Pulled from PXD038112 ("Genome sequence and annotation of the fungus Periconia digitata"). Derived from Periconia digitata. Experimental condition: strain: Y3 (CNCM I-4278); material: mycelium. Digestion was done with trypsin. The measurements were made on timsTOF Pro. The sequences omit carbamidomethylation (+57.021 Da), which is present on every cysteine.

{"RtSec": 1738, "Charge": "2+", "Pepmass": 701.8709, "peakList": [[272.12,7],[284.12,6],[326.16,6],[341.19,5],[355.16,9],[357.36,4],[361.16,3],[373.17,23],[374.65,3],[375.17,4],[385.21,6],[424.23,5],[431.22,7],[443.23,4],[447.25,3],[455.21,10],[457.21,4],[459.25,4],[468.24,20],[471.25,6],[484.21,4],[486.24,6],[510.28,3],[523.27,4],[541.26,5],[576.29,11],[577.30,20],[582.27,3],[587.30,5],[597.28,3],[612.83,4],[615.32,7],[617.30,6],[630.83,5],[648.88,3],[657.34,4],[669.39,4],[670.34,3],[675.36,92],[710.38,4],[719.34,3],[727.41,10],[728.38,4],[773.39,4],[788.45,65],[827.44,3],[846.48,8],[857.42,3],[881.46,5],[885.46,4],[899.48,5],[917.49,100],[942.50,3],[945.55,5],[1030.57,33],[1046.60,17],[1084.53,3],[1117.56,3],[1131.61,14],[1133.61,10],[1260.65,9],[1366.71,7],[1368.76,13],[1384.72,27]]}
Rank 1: AAETLELVEQATK [99%]
Modifications: none
Chemical formula: C60H103N15O23
Intensity explained: 60%
Backbone bonds with an ion: 9 of 12
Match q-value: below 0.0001
Protein match: Actin interacting protein 3 C-terminal domain-containing protein (PDIGIT_LOCUS11402, A0A9W4UM81)
Organism: Periconia digitata
Measured neutral mass: 1401.727 Da
What each peak is:
272.12 → b3
355.16 → b4-H2O
373.17 → b4
447.25 → y4
459.25 → y8²⁺
468.24 → b5-H2O
576.29 → y5
597.28 → b6-H2O
630.83 → y11²⁺
657.34 → y12-H2O²⁺
675.36 → y6
710.38 → b7-H2O
728.38 → b7
788.45 → y7
827.44 → b8
899.48 → y8-H2O
917.49 → y8
1030.57 → y9
1084.53 → b10
1131.61 → y10
1260.65 → y11